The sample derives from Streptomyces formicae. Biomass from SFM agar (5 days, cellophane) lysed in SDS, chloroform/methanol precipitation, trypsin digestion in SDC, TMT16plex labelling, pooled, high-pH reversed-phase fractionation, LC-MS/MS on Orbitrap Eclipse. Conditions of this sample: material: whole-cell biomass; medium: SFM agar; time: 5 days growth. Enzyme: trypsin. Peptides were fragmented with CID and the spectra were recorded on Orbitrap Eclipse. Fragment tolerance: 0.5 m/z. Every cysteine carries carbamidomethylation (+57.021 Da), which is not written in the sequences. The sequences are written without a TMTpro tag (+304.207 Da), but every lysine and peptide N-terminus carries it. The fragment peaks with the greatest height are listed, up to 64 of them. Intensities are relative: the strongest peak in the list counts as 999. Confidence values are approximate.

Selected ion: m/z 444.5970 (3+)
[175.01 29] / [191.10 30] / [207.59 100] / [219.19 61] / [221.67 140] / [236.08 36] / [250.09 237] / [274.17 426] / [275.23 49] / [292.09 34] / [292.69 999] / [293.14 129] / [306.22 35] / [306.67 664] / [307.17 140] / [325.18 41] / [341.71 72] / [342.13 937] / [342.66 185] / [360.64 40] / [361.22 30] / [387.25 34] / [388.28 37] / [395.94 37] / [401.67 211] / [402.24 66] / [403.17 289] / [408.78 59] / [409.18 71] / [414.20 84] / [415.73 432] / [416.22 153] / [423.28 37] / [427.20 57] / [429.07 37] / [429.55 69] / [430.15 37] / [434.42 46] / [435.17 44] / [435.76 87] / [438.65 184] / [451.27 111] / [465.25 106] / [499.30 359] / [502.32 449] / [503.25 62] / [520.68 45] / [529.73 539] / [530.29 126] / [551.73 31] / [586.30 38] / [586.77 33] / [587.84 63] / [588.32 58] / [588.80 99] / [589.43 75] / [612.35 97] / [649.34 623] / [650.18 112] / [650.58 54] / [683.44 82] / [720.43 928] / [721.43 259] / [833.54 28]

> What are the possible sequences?
HGIAFVEVR 0.99

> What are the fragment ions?
ion	m/z
b4++	342.13
y6	720.43
b3++	306.67
y5	649.34
b7++	529.73
y4	502.32
b5++	415.73
y2	274.17
b2	499.30
y3	403.17
y6 isotope	721.43
b2++	250.09
precursor-H2O+++	438.65
b1++	221.67
y5 isotope	650.18
b6++	465.25
b3	612.35
a1	414.20
b4	683.44
y4 isotope	503.25
y5++	325.18
y6++	360.64
y7	833.54

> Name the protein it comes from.
Acetoacetate decarboxylase family protein (J4032_25205, A0ABY3WRX7), residues 135 to 143; number of other genes with the same peptide: 1.